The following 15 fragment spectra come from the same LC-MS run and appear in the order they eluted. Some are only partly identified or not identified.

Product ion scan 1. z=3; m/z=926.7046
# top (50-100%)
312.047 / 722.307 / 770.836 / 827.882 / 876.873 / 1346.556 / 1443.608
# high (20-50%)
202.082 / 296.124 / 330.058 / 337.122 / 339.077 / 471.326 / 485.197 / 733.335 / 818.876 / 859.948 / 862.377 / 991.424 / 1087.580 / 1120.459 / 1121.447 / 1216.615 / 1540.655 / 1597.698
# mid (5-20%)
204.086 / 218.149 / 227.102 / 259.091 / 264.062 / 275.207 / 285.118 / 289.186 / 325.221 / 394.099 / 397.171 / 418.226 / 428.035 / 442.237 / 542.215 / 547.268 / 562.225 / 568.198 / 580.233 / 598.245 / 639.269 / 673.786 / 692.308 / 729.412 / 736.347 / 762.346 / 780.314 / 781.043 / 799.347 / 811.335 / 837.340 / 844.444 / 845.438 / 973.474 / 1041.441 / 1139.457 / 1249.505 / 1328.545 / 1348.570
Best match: NST(ph)PSEPDSGQGPPPEEEEGEEEAAK picked at isotope +1
Reliability: 85%
Alternative assignments: NSTPS(ph)EPDSGQGPPPEEEEGEEEAAK picked at isotope +1, 10%
The peaks do not settle the modification site.
Chemical formula: C109H166N29O54P
Peak labels for the leading candidate: 202.082 b2, 218.149 y2, 227.102 internal EP, 259.091 internal EE, 285.118 b3-H3PO4, 289.186 y3, 418.226 y4, 485.197 internal PDSGQ, 542.215 internal PDSGQG, 547.268 y5, 598.245 b6-H3PO4, 673.786 y12++, 722.307 y13++, 733.335 y7, 770.836 y14++, 799.347 y15++, 862.377 y8, 991.424 y9, 1041.441 y20++, 1120.459 y10, 1139.457 b12-H3PO4, 1249.505 y11, 1328.545 y12-H2O, 1346.556 y12, 1443.608 y13, 1540.655 y14, 1597.698 y15

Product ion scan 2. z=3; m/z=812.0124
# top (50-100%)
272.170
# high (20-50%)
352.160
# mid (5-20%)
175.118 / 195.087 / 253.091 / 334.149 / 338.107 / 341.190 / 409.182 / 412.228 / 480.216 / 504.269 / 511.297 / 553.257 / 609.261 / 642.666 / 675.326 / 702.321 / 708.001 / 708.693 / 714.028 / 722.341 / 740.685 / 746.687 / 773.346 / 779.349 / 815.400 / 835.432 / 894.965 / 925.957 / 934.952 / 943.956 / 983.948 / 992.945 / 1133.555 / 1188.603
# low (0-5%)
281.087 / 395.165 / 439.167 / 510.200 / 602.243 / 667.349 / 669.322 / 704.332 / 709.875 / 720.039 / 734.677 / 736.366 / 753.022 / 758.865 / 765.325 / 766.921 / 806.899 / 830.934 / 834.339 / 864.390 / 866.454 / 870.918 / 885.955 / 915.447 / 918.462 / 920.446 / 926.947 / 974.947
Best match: VDHGAEIITQS(ph)PSRSS(ph)VAS(ph)PR
Reliability: 40%
Alternative assignments: VDHGAEIITQS(ph)PSRS(ph)SVAS(ph)PR, 35%; VDHGAEIITQS(ph)PS(ph)RSSVAS(ph)PR, 15%
The peaks do not settle the modification site.
Peak labels for the leading candidate: 175.118 y1, 195.087 internal HG, 253.091 internal DH, 272.170 y2, 334.149 b3-H2O, 338.107 internal S(ph)VA, 341.190 y3-H3PO4, 352.160 b3, 395.165 internal HGAE, 409.182 b4, 412.228 y4-H3PO4, 439.167 y3, 480.216 b5, 510.200 y4, 511.297 y5-H3PO4, 553.257 y10-H3PO4++, 602.243 y10++, 609.261 b6, 704.332 b7-H2O, 722.341 b7, 765.325 y7-H3PO4, 779.349 p-H3PO4+++, 835.432 b8, 864.390 b16-H3PO4++, 918.462 b9-H2O, 992.945 y18-H3PO4++, 1133.555 b11-H3PO4

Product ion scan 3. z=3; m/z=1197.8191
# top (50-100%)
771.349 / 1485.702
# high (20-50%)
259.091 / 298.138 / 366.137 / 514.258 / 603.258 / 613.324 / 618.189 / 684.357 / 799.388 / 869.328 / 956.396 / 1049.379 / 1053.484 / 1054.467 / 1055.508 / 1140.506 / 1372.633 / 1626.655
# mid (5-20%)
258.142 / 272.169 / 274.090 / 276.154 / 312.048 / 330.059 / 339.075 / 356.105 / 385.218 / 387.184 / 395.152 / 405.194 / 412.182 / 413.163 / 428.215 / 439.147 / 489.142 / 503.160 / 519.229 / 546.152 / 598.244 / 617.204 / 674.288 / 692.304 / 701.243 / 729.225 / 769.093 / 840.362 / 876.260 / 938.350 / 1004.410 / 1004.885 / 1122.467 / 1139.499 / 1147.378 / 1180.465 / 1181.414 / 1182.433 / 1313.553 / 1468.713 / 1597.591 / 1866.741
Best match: GKQAEVADQQTTDLPAEN(deam)GET(ph)ENQSPAS(ph)EEEK
Reliability: 50%
Alternative assignments: GKQAEVADQQTTDLPAENGET(ph)EN(deam)QSPAS(ph)EEEK, 20%; GKQAEVADQQTTDLPAENGETENQS(ph)PAS(ph)EEEK picked at isotope +1, 10%
Peak labels for the leading candidate: 258.142 y2-H2O, 259.091 internal EE, 276.154 y2, 298.138 internal PAE, 385.218 b4, 387.184 y3-H2O, 405.194 y3, 413.163 internal PAEN(deam), 514.258 b5, 603.258 y5-H3PO4, 613.324 b6, 674.288 y6-H3PO4, 684.357 b7, 701.243 y5, 771.349 y7-H3PO4, 799.388 b8, 869.328 y7, 938.350 y8-H2O, 1004.885 y18-H3PO4++, 1055.508 b10, 1180.465 y10-H2O, 1181.414 y10-NH3, 1372.633 b13, 1468.713 b14-NH3, 1485.702 b14

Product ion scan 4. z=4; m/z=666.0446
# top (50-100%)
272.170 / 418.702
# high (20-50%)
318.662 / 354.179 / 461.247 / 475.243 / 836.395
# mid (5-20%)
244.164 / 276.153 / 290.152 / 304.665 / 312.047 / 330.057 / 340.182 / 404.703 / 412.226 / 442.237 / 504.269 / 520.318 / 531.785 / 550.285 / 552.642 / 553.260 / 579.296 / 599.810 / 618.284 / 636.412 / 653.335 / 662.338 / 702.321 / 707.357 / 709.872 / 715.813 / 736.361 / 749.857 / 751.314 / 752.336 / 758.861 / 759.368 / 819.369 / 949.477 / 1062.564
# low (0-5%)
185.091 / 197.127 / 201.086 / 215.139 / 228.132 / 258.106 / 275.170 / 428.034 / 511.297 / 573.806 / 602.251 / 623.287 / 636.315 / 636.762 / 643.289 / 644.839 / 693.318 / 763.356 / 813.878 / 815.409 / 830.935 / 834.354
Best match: ARVDHGAEIITQS(ph)PSRSS(ph)VAS(ph)PR
Reliability: 30%
Alternative assignments: ARVDHGAEIITQS(ph)PS(ph)RSSVAS(ph)PR, 30%; ARVDHGAEIITQS(ph)PSRS(ph)SVAS(ph)PR, 25%
The peaks do not settle the modification site.
Peak labels for the leading candidate: 185.091 internal PS, 197.127 internal IT-H2O, 201.086 internal AE, 215.139 internal IT, 258.106 internal GAE, 272.170 y2, 290.152 b5++, 318.662 b6++, 354.179 b7++, 412.226 y4-H3PO4, 418.702 b8++, 442.237 b4, 475.243 b9++, 511.297 y5-H3PO4, 531.785 b10++, 553.260 y10-H3PO4++, 579.296 b5, 602.251 y10++, 636.315 b6, 636.762 y11-H3PO4++, 707.357 b7, 751.314 y13-H3PO4++, 819.369 b8-NH3, 836.395 b8, 949.477 b9, 1062.564 b10

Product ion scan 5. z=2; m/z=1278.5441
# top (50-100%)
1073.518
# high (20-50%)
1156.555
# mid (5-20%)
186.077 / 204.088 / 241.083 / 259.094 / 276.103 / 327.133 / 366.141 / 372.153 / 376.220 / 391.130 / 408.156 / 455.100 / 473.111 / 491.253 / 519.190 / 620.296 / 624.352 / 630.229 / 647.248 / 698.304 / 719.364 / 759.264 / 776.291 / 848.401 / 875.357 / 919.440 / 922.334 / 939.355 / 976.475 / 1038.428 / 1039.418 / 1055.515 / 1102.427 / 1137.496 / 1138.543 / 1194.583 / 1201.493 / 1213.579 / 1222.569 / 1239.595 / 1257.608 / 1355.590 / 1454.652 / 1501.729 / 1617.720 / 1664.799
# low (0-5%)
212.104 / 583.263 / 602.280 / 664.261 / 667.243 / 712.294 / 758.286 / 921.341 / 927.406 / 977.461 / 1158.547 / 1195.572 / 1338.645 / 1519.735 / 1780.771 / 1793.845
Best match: M(ox)QDQQEYYVTT(ph)PGAEVEDTQK
Reliability: 90%
Alternative assignments: none close
Chemical formula: C104H159N26O45PS | Mass error: +12.7 ppm
Peak labels: 212.104 b2-CH4SO, 276.103 b2, 327.133 b3-CH4SO, 372.153 internal QDQ, 376.220 y3, 391.130 b3, 491.253 y4, 519.190 b4, 602.280 y5-H2O, 620.296 y5, 630.229 b5-NH3, 647.248 b5, 712.294 b6-CH4SO, 719.364 y6, 758.286 b6-H2O, 759.264 b6-NH3, 776.291 b6, 848.401 y7, 875.357 b7-CH4SO, 919.440 y8, 921.341 b7-H2O, 922.334 b7-NH3, 939.355 b7, 976.475 y9, 1038.428 b8-CH4SO, 1055.515 y10-H2O, 1073.518 y10, 1102.427 b8, 1137.496 b9-CH4SO, 1156.555 y11-H3PO4, 1201.493 b9, 1257.608 y12-H3PO4, 1355.590 y12, 1454.652 y13, 1519.735 y14-H3PO4, 1617.720 y14, 1780.771 y15

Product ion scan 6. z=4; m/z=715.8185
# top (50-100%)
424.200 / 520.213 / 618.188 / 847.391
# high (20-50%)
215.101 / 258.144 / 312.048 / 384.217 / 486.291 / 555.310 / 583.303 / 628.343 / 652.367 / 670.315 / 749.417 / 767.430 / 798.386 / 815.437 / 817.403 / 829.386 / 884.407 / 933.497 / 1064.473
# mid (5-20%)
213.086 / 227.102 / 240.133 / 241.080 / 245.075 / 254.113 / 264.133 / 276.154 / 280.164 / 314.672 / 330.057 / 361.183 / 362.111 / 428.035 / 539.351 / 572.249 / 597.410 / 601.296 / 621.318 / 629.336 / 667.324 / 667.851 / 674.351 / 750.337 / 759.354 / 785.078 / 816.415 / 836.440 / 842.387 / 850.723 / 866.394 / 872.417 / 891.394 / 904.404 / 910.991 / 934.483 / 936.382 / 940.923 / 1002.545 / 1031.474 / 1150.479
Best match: DVSDERLS(ph)PAKSPSLS(ph)PSPPS(ph)PIEK
Reliability: 35%
Alternative assignments: DVSDERLS(ph)PAKS(ph)PSLSPSPPS(ph)PIEK, 30%; DVSDERLS(ph)PAKSPS(ph)LSPSPPS(ph)PIEK, 15%
The peaks do not settle the modification site.
Peak labels for the leading candidate: 215.101 b2, 258.144 y2-H2O, 276.154 y2, 362.111 internal PPS(ph), 424.200 y7++, 486.291 y4, 555.310 y5-H3PO4, 652.367 y6-H3PO4, 749.417 y7-H3PO4, 750.337 y6, 829.386 y7-H2O, 836.440 y8-H3PO4, 847.391 y7, 866.394 b16-H3PO4++, 884.407 b8-H3PO4, 933.497 y9-H3PO4, 1031.474 y9, 1150.479 b10

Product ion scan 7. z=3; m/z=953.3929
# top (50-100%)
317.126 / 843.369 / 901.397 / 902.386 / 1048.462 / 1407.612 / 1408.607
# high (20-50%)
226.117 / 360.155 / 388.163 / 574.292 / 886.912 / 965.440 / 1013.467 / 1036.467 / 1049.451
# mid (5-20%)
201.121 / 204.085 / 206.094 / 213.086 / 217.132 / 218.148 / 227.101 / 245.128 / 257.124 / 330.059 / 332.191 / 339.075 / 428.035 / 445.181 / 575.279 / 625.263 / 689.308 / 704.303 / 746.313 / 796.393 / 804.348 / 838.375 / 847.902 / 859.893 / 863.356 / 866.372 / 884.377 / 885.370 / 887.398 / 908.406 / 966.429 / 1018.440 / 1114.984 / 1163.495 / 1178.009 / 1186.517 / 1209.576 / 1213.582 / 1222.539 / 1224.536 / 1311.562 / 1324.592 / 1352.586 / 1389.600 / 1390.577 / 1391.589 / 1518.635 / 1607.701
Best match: MGQAGSTISNS(ph)HAQ(deam)PFDFPDDNQNAK
Reliability: 20%
Alternative assignments: MGQAGSTISNS(ph)HAQPFDFPDDNQNAK picked at isotope +1, 20%; MGQAGSTIS(ph)NSHAQPFDFPDDNQNAK picked at isotope +1, 15%; MGQAGST(ph)ISNSHAQPFDFPDDNQNAK picked at isotope +1, 15%
Peak labels for the leading candidate: 201.121 y2-NH3, 218.148 y2, 257.124 internal GQA, 317.126 b3, 332.191 y3, 360.155 internal PFD, 388.163 b4, 445.181 b5, 574.292 y5, 689.308 y6, 704.303 y12++, 804.348 y7, 884.377 y8-NH3, 901.397 y8, 1048.462 y9, 1114.984 y20-H3PO4++, 1163.495 y10, 1222.539 y23-H3PO4++, 1224.536 b13-H3PO4, 1389.600 y12-H2O, 1390.577 y12-NH3, 1391.589 y12-NH3 M+1, 1407.612 y12, 1408.607 y12 M+1, 1518.635 y13-H2O, 1607.701 y14

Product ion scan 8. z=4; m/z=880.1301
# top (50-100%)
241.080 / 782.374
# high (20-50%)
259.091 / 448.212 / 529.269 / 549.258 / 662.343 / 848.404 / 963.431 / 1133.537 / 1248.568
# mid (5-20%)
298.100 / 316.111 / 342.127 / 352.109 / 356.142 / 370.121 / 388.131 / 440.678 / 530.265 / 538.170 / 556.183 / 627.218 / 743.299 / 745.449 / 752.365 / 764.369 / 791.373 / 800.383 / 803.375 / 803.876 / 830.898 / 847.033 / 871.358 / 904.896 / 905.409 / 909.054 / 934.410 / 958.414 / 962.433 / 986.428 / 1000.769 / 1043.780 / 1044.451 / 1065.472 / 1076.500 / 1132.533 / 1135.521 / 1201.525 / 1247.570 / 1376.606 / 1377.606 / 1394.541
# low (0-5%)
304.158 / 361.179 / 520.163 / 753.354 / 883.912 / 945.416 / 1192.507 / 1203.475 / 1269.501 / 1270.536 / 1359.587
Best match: EEEEGAFGEHGSQGTYSDTKENGIN(deam)GELTSADR picked at isotope +2
Reliability: 90%
Alternative assignments: none close
Chemical formula: C143H215N41O63
Peak labels: 241.080 b2-H2O, 259.091 b2, 298.100 internal EEG-H2O, 316.111 internal EEG, 361.179 y3, 370.121 b3-H2O, 388.131 b3, 448.212 y4, 549.258 y5, 556.183 b5-H2O, 627.218 b6-H2O, 662.343 y6, 803.375 y15++, 803.876 y15++ M+1, 848.404 y8, 945.416 y9-H2O, 963.431 y9, 1133.537 y11, 1192.507 y23-NH3++, 1247.570 y12, 1248.568 y12 M+1, 1359.587 y13-NH3, 1376.606 y13, 1377.606 y13 M+1

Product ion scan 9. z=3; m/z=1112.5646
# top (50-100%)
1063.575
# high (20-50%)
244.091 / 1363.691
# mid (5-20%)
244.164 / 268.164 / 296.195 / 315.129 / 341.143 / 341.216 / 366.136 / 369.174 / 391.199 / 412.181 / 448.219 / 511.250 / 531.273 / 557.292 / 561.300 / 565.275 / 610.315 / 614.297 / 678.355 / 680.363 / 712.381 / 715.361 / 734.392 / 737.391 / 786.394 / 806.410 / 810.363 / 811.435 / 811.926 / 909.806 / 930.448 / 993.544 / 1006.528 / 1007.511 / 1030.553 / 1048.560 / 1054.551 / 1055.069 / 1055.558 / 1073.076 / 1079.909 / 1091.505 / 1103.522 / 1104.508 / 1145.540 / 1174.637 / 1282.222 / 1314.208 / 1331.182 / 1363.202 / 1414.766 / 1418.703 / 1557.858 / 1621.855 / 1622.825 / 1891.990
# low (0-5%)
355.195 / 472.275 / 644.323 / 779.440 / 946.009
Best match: DQAPVVPGSLKGQSPT(ph)APGPPKDQ(deam)GAVLLGPM(ox)K picked at isotope +1
Reliability: 90%
Alternative assignments: none close
Chemical formula: C143H237N38O49PS
Peak labels: 244.091 b2, 268.164 internal APV, 296.195 internal PVV, 315.129 b3, 341.216 internal GAVL, 355.195 internal PGSL, 391.199 y3, 412.181 b4, 448.219 y4, 511.250 b5, 561.300 y5, 610.315 b6, 734.392 y14++, 811.435 y16++, 1007.511 y30+++, 1030.553 y10, 1314.208 y27-H3PO4++, 1557.858 y16-CH4SO, 1621.855 y16

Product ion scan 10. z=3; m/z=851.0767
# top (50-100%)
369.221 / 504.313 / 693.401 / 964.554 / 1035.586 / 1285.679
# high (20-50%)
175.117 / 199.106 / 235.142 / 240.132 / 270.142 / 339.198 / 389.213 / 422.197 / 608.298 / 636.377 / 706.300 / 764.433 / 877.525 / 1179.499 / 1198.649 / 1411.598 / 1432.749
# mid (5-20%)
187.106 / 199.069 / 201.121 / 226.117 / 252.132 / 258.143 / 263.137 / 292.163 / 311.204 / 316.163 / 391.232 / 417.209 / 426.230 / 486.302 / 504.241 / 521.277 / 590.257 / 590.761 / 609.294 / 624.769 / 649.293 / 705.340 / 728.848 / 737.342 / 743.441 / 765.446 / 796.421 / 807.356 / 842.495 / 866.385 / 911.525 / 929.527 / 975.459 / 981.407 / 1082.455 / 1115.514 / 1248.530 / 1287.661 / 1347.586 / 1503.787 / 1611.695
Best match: VYKLPAAVSLY(ph)SPTDEQ(deam)SVM(ox)QK
Reliability: 90%
Alternative assignments: none close
Chemical formula: C110H176N25O40PS | Mass error: +4.6 ppm
Peak labels: 235.142 a2, 240.132 internal PAA, 258.143 y2-NH3, 263.137 b2, 339.198 internal PAAV, 391.232 b3, 422.197 y3, 426.230 internal PAAVS, 486.302 b4-H2O, 504.241 y4-NH3, 504.313 b4, 521.277 y4, 590.257 y10++, 590.761 y10++ M+1, 608.298 y5, 624.769 y11-H2O++, 737.342 y6, 743.441 b7, 842.495 b8, 866.385 y7, 911.525 b9-H2O, 929.527 b9, 981.407 y8, 1082.455 y9, 1115.514 y10-CH4SO, 1179.499 y10, 1248.530 y11-H2O

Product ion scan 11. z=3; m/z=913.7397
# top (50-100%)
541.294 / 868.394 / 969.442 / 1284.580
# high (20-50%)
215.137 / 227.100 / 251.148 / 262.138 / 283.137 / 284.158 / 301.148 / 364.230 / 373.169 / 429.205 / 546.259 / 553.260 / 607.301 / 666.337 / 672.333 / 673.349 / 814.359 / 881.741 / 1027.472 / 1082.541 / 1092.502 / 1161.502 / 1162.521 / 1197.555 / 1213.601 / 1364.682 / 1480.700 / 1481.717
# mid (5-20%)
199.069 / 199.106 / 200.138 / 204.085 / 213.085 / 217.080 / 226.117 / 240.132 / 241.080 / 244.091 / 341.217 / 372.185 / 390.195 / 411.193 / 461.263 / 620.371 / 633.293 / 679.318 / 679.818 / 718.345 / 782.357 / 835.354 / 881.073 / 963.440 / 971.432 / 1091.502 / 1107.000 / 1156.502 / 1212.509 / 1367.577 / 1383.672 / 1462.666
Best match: N(deam)GKQGFSDKES(ph)PVSDLTSDLYQDK
Reliability: 90%
Alternative assignments: none close
Chemical formula: C113H176N29O48P | Mass error: +0.5 ppm
Peak labels: 215.137 internal LT, 244.091 internal QD, 262.138 y2, 283.137 b3-H2O, 284.158 internal PVS, 301.148 b3, 372.185 y3-H2O, 373.169 y3-NH3, 390.195 y3, 411.193 b4-H2O, 429.205 b4, 553.260 y4, 633.293 b6, 666.337 y5, 679.318 b13-H3PO4++, 679.818 b13-H3PO4++ M+1, 835.354 b8, 868.394 y7, 881.073 p-H3PO4+++, 963.440 b9, 969.442 y8, 1082.541 y9, 1092.502 b10, 1107.000 y20-H3PO4++, 1161.502 b11-H3PO4, 1197.555 y10, 1284.580 y11, 1383.672 y12, 1462.666 y13-H2O, 1480.700 y13

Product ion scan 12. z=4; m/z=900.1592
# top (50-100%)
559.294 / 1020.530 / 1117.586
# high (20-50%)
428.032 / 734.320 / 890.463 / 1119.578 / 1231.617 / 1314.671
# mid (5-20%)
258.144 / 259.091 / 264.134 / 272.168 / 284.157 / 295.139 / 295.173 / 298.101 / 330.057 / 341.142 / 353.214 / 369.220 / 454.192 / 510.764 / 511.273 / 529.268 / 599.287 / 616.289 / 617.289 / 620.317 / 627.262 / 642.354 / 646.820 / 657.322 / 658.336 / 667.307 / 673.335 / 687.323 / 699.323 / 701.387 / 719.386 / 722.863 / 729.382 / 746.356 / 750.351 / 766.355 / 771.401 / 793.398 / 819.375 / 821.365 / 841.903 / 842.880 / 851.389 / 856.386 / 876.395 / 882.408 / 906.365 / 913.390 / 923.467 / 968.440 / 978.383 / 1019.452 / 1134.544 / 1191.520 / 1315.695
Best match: KPS(ph)PFLS(ph)PSGDHEANGPGETSLNPPGFVTATAEK picked at isotope +1
Reliability: 75%
Alternative assignments: KPS(ph)PFLS(ph)PSGDHEAN(deam)GPGETSLNPPGFVTATAEK, 10%
Either deamidation, or the instrument picked a heavier isotope.
Peak labels for the leading candidate: 258.144 y2-H2O, 295.173 b3-H3PO4, 341.142 internal GPGE, 510.764 y10++, 559.294 y11++, 620.317 y6, 701.387 y7-H2O, 719.386 y7, 750.351 b6, 819.375 b7-H3PO4, 923.467 y9, 1020.530 y10, 1117.586 y11, 1191.520 b23-H3PO4++, 1231.617 y12

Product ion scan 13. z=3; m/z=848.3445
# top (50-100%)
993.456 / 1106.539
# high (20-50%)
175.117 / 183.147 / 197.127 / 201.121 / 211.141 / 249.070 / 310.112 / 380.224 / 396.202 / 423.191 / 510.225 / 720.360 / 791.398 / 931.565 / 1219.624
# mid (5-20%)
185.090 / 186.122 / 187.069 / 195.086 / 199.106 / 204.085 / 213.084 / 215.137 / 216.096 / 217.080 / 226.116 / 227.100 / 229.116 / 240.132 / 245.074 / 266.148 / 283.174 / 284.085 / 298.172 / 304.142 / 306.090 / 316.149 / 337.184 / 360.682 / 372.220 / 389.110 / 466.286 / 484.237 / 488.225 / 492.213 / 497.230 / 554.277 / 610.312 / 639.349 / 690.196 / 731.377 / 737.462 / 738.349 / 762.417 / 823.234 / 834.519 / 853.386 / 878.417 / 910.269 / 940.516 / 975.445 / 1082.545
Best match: GHDLSPLASDILTNTSGS(ph)M(ox)DEGDD
Reliability: 55%
Alternative assignments: GHDLSPLASDILTNTS(ph)GSM(ox)DEGDD, 25%; GHDLSPLASDILTNT(ph)SGSM(ox)DEGDD, 10%; GHDLSPLASDILT(ph)NTSGSM(ox)DEGDD, 5%
The peaks do not settle the modification site.
Peak labels for the leading candidate: 183.147 internal PL-CO, 185.090 internal SP, 187.069 internal EG, 195.086 b2, 197.127 internal LT-H2O, 201.121 internal LS, 211.141 internal PL, 215.137 internal LT, 216.096 internal TN, 217.080 internal DE-CO, 229.116 internal DL, 245.074 internal DE, 249.070 y2, 298.172 internal LSP, 304.142 b6++, 306.090 y3, 310.112 b3, 316.149 internal DLS, 360.682 b7++, 396.202 b8++, 423.191 b4, 484.237 internal PLASD, 488.225 b10-H2O++, 492.213 b5-H2O, 497.230 b10++, 510.225 b5, 610.312 b12++, 720.360 b7, 791.398 b8, 823.234 y8-H3PO4, 910.269 y9-H3PO4, 975.445 b10-H2O, 993.456 b10, 1106.539 b11, 1219.624 b12

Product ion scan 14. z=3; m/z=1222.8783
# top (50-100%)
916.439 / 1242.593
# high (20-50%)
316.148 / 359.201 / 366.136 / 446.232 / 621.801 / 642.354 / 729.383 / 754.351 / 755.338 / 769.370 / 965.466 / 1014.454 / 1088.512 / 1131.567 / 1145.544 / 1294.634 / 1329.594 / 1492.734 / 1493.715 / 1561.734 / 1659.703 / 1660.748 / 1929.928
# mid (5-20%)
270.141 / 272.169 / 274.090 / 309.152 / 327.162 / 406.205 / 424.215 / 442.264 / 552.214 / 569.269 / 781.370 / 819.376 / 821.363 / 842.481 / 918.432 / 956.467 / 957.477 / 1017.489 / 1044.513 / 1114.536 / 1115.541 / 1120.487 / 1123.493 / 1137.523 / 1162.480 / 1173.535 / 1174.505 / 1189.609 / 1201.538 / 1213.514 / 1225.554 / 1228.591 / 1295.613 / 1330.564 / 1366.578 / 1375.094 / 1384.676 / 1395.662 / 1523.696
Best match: SS(ph)PGLYNAPVQDSLQPTAVS(ph)PTYSSDISPVSPSR picked at isotope +2
Reliability: 50%
Alternative assignments: S(ph)SPGLYNAPVQDSLQPTAVS(ph)PTYSSDISPVSPSR picked at isotope +2, 20%; SSPGLYN(deam)APVQDS(ph)LQPTAVS(ph)PTYSSDISPVSPSR picked at isotope +1, 15%
Peak labels for the leading candidate: 270.141 internal PTA, 309.152 internal QPT-H2O, 316.148 internal DSL, 327.162 internal QPT, 359.201 y3, 424.215 b5-H3PO4, 446.232 y4, 642.354 y6, 729.383 y7, 781.370 y15-H3PO4++, 821.363 y15-H2O++, 842.481 y8, 957.477 y9, 965.466 y19-H3PO4++, 1014.454 y19++, 1044.513 y10, 1114.536 y11-NH3, 1115.541 y11-NH3 M+1, 1131.567 y11, 1294.634 y12, 1384.676 y27-H3PO4++, 1395.662 y13, 1492.734 y14, 1561.734 y15-H3PO4, 1659.703 y15, 1929.928 y19-H3PO4

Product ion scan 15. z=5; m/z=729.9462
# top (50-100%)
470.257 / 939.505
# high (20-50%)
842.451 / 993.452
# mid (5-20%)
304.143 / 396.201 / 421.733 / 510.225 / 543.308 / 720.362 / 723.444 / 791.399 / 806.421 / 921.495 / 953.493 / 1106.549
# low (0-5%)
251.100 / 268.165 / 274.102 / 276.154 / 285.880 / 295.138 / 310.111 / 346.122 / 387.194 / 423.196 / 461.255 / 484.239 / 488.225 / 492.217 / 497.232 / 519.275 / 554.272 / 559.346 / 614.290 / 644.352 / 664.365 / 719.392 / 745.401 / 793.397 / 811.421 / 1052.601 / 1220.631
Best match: GHDLSPLASDILTNTSGSMDEGDDYLPPTTPAVEK picked at isotope +2
Reliability: 80%
Alternative assignments: GHDLSPLASDILTN(deam)TSGSMDEGDDYLPPTTPAVEK picked at isotope +1, 10%
Either deamidation, or the instrument picked a heavier isotope.
Peak labels for the leading candidate: 268.165 internal PAV, 274.102 internal ASD, 276.154 y2, 295.138 b6-H2O++, 304.143 b6++, 310.111 b3, 387.194 b8-H2O++, 396.201 b8++, 421.733 y8++, 423.196 b4, 461.255 y9-H2O++, 470.257 y9++, 484.239 internal PLASD, 488.225 b10-H2O++, 492.217 b5-H2O, 497.232 b10++, 510.225 b5, 543.308 y5, 644.352 y6, 720.362 b7, 745.401 y7, 791.399 b8, 842.451 y8, 921.495 y9-H2O, 939.505 y9, 993.452 b10, 1052.601 y10, 1106.549 b11

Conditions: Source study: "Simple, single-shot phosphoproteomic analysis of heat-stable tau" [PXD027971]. Organisms in this study: Macaca mulatta and Rattus norvegicus. Proteolysis: trypsin. Instrument of acquisition: Q Exactive.